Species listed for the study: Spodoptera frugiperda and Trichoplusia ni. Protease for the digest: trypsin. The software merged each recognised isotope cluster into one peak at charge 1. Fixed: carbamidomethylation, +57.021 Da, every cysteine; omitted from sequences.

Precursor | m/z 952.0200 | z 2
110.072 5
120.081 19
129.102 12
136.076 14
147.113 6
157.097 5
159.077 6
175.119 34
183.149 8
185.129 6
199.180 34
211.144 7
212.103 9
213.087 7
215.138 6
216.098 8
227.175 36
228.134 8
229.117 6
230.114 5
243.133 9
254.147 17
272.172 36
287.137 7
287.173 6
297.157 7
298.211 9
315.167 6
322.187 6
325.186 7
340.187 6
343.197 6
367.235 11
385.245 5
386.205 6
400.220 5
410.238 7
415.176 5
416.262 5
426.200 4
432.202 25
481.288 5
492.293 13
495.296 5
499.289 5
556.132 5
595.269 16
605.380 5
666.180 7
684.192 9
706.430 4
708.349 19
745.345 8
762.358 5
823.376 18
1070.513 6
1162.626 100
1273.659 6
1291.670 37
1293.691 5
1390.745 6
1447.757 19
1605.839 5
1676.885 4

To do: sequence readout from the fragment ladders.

The precursor sits at m/z 952.0200 with charge 2+, so the neutral mass is 1902.025 Da.

y ladder, read from the C-terminal end, beginning with water plus a proton (19.018):
y1 175.119: +156.101 = R
y2 322.187: +147.068 = F
y4 492.293: +170.106 = a gap (could be A + V, or G + L/I, in either order)
y5 605.380: +113.087 = L/I
y6 706.430: +101.050 = T
y(n) 1162.626: +456.196 = residues left unassigned
y(n) 1291.670: +129.044 = E
y(n) 1390.745: +99.075 = V
y(n) 1447.757: +57.012 = G
y(n) 1605.839: +158.082 = a gap (could be A + S, or G + T, in either order)
y(n) 1676.885: +71.046 = A
MH+ minus the last y ion: 226.15 = residues left unassigned

The b-ion series, read from the N-terminus, with a start of 1.007 (one proton):
b2 227.175: +226.168 = possibly L/I + L/I
b3 298.211: +71.036 = A
b4 385.245: +87.034 = S

From b 385.245, y 1447.757 and the neutral mass: 71.04 = A

The steps fix [226.168 Da]ASAGVE[456.196 Da]TL[170.106 Da]FR, where a mass stands for residues that they leave open. I and L are not distinguished.

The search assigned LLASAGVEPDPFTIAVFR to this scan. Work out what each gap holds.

226.168: LL, 226.168 by calculation
456.196: PDPF, 456.201 by calculation
170.106: AV, 170.106 by calculation
Whole peptide: calculated 1902.025 Da, measured 1902.025.

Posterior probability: 99%
Peak identities:
imm. F 120.081
int. GV-28 129.102
int. GV 157.097
int. AS 159.077
y1 175.119
int. LA 185.129
a2 199.180
int. ASA-18 212.103
int. PD 213.087
int. TI 215.138
int. SAG 216.098
b2 227.175
int. AGV 228.134
int. VE 229.117
int. ASA 230.114
int. ASAG 287.137
b3 298.211
int. SAGV 315.167
y2 322.187
int. LASA 343.197
b4-18 367.235
b4 385.245
y4 492.293
b6-18 495.296
y5 605.380
y6 706.430
y10 1162.626
y11-18 1273.659
y11 1291.670
y12 1390.745
y13 1447.757
y15 1605.839
y16 1676.885